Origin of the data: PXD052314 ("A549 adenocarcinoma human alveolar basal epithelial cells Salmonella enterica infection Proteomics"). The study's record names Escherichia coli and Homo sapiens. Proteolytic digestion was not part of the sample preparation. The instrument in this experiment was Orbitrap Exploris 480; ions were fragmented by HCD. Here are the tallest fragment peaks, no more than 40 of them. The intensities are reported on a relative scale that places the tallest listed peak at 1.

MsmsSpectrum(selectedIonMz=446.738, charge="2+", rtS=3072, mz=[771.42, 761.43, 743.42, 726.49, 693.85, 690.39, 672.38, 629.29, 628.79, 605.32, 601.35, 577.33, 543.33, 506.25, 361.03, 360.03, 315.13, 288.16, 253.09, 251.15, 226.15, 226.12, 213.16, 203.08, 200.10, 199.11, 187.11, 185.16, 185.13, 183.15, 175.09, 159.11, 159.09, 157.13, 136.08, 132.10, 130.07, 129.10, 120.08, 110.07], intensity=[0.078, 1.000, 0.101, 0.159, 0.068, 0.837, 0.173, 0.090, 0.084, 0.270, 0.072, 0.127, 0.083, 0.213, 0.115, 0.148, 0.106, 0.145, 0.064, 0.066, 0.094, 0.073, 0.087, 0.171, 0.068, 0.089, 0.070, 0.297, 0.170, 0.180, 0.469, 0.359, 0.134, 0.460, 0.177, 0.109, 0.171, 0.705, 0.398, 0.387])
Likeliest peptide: MAFRVPTA
ID confidence: firm
PTMs: none
Formula: C40H65N11O10S
Calculated mass: 891.4637 Da
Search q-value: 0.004
From protein: Glyceraldehyde-3-phosphate dehydrogenase (GAPDH, P04406)
Protein positions: 231-238
Protein's organism: Homo sapiens
Stretches of unproven order: P6-A8
Fragment assignments:
* 120.08 = imm F
* 175.09 = a2+
* 199.11 = int. PT
* 203.08 = b2+
* 288.16 = y3+
* 506.25 = b4+
* 543.33 = y5+
* 577.33 = a5+
* 605.32 = b5+
* 672.38 = y6-H2O+
* 690.39 = y6+
* 743.42 = y7-H2O+
* 761.43 = y7+